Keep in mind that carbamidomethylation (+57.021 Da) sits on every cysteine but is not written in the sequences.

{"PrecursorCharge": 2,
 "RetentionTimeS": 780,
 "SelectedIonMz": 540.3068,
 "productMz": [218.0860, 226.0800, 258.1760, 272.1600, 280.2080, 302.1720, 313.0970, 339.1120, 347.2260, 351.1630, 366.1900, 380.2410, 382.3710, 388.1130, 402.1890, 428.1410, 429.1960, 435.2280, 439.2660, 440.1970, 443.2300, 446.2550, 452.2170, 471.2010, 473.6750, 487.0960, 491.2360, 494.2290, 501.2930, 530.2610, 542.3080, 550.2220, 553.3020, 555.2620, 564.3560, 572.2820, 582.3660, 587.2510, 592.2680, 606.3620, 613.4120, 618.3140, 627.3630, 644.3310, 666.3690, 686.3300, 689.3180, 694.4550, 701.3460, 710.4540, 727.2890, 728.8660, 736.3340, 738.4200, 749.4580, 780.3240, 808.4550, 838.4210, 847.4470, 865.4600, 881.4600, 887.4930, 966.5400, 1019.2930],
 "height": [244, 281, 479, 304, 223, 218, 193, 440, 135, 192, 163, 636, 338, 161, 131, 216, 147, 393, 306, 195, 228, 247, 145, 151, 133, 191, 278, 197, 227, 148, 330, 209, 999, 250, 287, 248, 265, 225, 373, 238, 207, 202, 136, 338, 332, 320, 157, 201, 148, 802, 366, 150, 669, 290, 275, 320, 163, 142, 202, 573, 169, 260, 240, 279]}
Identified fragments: 272.1600 -> b3 | 553.3020 -> y4 | 666.3690 -> y5 | 808.4550 -> y7 | 966.5400 -> y9
Peptide: LTGAALDKYK
Confidence in the match: strong
Chemical formula: C49H82N12O15 | Monoisotopic mass: 1078.6023 Da | Share of listed intensity explained: 12% | Bond coverage: 4 of 9

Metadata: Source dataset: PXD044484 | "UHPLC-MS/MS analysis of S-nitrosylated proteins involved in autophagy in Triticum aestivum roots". The sample was sourced from Triticum aestivum. Experimental condition: strain: Kazanskaya Yubileinaya; material: root tips; extract: water-soluble proteins, in-gel trypsin digest of excised gel band. The digesting enzyme was trypsin. What were the spectra measured on? timsTOF Pro 2.